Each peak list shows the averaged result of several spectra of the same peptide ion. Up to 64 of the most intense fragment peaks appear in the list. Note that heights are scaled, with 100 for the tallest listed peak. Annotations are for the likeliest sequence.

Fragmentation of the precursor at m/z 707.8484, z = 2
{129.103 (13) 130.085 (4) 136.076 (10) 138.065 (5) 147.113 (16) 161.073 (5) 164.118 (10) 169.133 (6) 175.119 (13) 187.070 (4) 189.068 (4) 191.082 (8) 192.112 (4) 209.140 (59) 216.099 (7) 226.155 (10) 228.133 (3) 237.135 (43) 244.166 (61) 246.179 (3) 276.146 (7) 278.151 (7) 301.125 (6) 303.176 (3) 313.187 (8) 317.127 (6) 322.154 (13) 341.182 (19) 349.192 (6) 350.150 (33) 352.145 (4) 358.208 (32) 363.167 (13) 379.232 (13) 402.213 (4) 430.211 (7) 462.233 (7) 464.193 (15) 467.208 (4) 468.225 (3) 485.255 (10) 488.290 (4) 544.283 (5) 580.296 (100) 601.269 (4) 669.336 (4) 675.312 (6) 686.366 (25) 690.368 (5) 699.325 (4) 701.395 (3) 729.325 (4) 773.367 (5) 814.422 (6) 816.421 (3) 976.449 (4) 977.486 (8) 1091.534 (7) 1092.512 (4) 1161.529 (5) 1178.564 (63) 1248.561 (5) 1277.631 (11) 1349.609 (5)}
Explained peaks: y1 = 175.119, y6 = 686.366, y7 = 814.422, y8 = 977.486, y9 = 1091.534, y10 = 1178.564, y11 = 1277.631, b2 = 237.135, b5 = 601.269, b6 = 729.325, y4-NH3 = 485.255, y6-NH3 = 669.336, y10-NH3 = 1161.529, a2 = 209.140, imm. Y = 136.076
ID: HVSNYQPSPMVR [almost certain, 99%]
Theoretical neutral mass: 1413.6823 Da; Bond coverage: 7 of 11; Taxon: Escherichia coli

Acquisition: Organism(s): Escherichia coli. Fragmentation mode: HCD.